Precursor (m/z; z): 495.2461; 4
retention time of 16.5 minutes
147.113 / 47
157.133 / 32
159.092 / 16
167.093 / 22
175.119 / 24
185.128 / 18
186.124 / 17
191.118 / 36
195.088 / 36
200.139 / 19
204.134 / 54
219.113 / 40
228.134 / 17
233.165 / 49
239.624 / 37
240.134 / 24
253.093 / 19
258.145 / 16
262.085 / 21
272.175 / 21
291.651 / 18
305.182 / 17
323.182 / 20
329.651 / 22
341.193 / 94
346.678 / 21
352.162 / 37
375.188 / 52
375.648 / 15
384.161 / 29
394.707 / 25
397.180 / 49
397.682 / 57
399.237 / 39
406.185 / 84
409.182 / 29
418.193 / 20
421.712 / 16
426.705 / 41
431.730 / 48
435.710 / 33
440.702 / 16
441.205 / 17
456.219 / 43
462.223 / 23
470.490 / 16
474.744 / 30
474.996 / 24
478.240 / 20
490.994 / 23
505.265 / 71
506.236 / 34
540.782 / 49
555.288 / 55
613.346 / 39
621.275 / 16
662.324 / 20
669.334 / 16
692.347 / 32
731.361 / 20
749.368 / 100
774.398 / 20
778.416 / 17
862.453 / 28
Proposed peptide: EKEHM[Oxidation]NLAFIGHVDHGK, probability 99%
Modified residues: oxidation on M5
Elemental formula: C86H132N26O26S
Theoretical neutral mass: 1976.9527 Da
Mass error: +1.3 ppm
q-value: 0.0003
Source protein: Elongation factor 1-alpha (tuf, O27132)
Protein positions: 4-20
Order taken from the database: E1-K2, E3-L7
Labelled peaks:
147.113: y1
204.134: y2
341.193: y3
456.219: y4
555.288: y5
692.347: y6
346.678: y6++
749.368: y7
375.188: y7++
862.453: y8
431.730: y8++
505.265: y9++
540.782: y10++
258.145: b2
186.124: y2-H2O
323.182: y3-H2O
731.361: y7-H2O
240.134: b2-H2O
506.236: b4-H2O
384.161: b6-H2O++
440.702: b7-H2O++
490.994: prec-NH3++++
157.133: int LA-CO
167.093: int GH-CO
185.128: int LA
191.118: int AF-CO
195.088: int GH
200.139: int NL-CO
219.113: int AF
228.134: int NL
253.093: int DH
262.085: int M[Oxidation]N
352.162: int HVD
409.182: int GHVD
441.205: b7-H2O++ 13C

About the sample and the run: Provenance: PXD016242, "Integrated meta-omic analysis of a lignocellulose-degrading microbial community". Recorded for this sample: organism: SEM1b microbial consortium (Ruminiclostridium thermocellum, Coprothermobacter proteolyticus, Methanothermobacter thermautotrophicus and others); material: cells from culture; medium: spruce cellulose medium; time: 23 h. The peptides come from proteins digested with trypsin. Measured on Q Exactive (HCD).